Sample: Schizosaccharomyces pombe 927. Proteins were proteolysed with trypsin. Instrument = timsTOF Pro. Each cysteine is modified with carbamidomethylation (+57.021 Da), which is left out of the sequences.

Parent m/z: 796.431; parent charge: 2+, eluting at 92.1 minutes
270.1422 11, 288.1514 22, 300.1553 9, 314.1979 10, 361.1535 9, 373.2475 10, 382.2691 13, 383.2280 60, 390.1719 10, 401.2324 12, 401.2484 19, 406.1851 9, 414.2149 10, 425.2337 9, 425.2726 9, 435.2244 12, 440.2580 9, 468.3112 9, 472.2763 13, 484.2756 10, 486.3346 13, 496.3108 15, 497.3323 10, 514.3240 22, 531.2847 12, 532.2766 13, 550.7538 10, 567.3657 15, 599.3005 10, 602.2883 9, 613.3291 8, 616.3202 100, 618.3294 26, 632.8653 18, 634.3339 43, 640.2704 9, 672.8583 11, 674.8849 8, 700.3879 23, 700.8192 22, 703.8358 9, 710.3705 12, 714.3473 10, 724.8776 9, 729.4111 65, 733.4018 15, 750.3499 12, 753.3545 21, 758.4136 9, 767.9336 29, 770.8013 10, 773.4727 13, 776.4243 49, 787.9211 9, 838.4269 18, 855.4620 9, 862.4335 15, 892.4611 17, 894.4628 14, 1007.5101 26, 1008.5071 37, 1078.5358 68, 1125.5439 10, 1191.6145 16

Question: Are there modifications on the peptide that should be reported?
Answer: No reportable modification.

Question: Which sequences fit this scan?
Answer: LSSLLADYIPLCAR (99%)

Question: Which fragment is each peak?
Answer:
* 270.1422 = b3-H2O
* 288.1514 = b3
* 300.1553 = int. LAD
* 383.2280 = b4-H2O
* 401.2324 = b4
* 406.1851 = y3
* 496.3108 = b5-H2O
* 514.3240 = b5
* 599.3005 = y5-NH3
* 616.3202 = y5
* 700.3879 = b7
* 729.4111 = y6
* 787.9211 = precursor-NH3++
* 892.4611 = y7
* 1007.5101 = y8
* 1078.5358 = y9
* 1191.6145 = y10

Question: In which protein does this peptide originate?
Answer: Uncharacterized protein C14C4.04 (SPAC14C4.04, O13711), residues 151 to 164.

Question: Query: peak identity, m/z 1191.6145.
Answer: The signal at m/z 1191.6145 is annotated y10: the last 10 residues (LADYIPLCAR), charge 1+.